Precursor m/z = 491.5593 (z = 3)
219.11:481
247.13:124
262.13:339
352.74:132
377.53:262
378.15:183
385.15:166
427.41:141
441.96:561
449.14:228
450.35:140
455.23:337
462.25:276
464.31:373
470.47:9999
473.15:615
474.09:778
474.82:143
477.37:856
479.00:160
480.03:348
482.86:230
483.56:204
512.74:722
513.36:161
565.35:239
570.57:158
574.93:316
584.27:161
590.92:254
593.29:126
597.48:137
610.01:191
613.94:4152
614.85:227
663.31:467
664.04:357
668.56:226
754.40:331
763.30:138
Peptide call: M[Oxidation]VSDAAKYEAEDK
Certainty: 0.99
Other candidates: -
Molecular formula: C61H97N15O25S | Monoisotopic mass: 1471.6501 Da | Observed mass: 1471.656 Da
Peaks accounted for: 219.11 -> a2+ | 262.13 -> y2+ | 449.14 -> b4+ | 462.25 -> y4+ | 477.37 -> y8++ | 512.74 -> y9++ | 613.94 -> y11++ | 663.31 -> y12++ | 754.40 -> y6+

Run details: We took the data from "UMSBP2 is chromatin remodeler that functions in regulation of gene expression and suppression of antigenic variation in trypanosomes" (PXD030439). The sample was obtained from Trypanosoma brucei. The sample: material: cell lysate; treatment: affinity pull-down with TbUMSBP2 bait; extract: high-salt eluate, SDS-PAGE gel band, tryptic digest. Digestion protease: trypsin. Precursors were fragmented using CID; instrument: LTQ Orbitrap. Fragments were measured at unit resolution, so match them within 0.5 m/z.